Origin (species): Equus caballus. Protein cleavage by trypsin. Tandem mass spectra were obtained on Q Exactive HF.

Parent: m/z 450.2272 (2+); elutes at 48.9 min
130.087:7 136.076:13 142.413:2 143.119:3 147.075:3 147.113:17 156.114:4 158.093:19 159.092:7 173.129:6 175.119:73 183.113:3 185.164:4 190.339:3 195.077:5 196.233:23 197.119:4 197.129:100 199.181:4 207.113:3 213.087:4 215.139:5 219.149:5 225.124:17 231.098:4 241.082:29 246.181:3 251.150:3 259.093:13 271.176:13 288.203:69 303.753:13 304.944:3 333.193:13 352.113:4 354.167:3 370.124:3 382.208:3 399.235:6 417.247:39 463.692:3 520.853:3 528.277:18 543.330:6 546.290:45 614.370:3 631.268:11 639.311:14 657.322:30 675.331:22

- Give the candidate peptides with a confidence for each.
  [-17.0265]-QLEEELR
Assignment confidence: 99%
Next best: none

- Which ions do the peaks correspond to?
  y1	175.119
y2	288.203
y3	417.247
y4	546.290
y5	675.331
b2	225.124
b3	354.167
y1-NH3	158.093
y2-NH3	271.176
y3-H2O	399.235
y4-H2O	528.277
y5-H2O	657.322
b2-H2O	207.113
a2	197.129
int. EE-CO	231.098
int. EE-H2O	241.082
int. EE	259.093

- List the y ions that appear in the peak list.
  y1, y2, y3, y4 and y5.